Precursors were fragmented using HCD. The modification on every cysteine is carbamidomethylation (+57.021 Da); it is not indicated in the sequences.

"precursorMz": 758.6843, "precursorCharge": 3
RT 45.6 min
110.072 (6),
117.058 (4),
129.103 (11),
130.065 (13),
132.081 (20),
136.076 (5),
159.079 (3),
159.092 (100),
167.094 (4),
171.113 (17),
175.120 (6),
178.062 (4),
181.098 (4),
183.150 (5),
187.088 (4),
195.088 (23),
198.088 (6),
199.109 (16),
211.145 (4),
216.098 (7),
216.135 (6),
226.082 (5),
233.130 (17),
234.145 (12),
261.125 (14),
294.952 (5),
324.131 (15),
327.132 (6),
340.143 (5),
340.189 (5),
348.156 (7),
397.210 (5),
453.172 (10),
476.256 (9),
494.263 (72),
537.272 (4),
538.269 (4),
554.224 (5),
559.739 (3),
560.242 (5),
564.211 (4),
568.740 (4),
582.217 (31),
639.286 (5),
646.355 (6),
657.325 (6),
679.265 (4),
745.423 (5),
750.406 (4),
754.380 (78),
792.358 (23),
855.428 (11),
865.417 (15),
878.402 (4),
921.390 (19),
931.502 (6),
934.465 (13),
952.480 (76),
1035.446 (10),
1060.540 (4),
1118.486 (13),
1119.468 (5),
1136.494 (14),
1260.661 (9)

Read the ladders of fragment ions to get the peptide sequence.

A precursor at m/z 758.6843 with charge 3+ means a neutral mass of 2273.031 Da.

y fragments, read from the C-terminus, starting with one water and one proton (19.018):
y2 234.145: +215.127 = a mass that would fit K + S
y3 397.210: +163.065 = Y
y4 494.263: +97.053 = P
y5 657.325: +163.062 = Y
y6 754.380: +97.055 = P
y7 855.428: +101.048 = T
y8 952.480: +97.052 = P
Intact peptide (MH+) less the final y ion: 1321.56 = an open gap

The b ladder begins at 1.007 (a proton) and is read from the N-terminus:
b2 195.088: +194.081 = a mass that would fit G + H
b3 324.131: +129.043 = E
b4 453.172: +129.041 = E
b5 582.217: +129.045 = E
b6 679.265: +97.048 = P
b7 792.358: +113.093 = L/I
b8 921.390: +129.032 = E
b9 1035.446: +114.056 = N
b10 1136.494: +101.048 = T

The complement of y 952.480 lies 186.07 from b 1136.494: W

Result: <gap 194.081>EEEPLENTWPTPYPY<gap 215.127>, incomplete where a mass is shown. L is written for L/I.

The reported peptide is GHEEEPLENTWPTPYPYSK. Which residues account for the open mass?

- GH: calculated 194.080, observed 194.081
- SK: calculated 215.127, observed 215.127
Calculated mass 2273.028 Da; observed 2273.031 Da.

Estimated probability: 99%
Fragment annotation:
159.092: immonium W
754.380: y6
952.480: y8
494.263: y4
582.217: b5
792.358: b7
195.088: b2
921.390: b8
233.130: internal-PY-CO
199.109: y3^2
324.131: b3
261.125: internal-PY
1136.494: b10
1118.486: b10-H2O
934.465: y8-H2O
234.145: y2
129.103: y1-H2O
855.428: y7
1035.446: b9
453.172: b4
476.256: y4-H2O
348.156: internal-PYS
216.098: internal-NT
216.135: y2-H2O
198.088: internal-NT-H2O
657.325: y5
110.072: immonium H
183.150: internal-PL-CO
340.189: internal-EPL
1119.468: b10-NH3
554.224: a5
136.076: immonium Y
560.242: b10-NH3^2
340.143: b6^2
397.210: y3
568.740: b10^2
564.211: b5-H2O
679.265: b6
211.145: internal-PL
167.094: a2
559.739: b10-H2O^2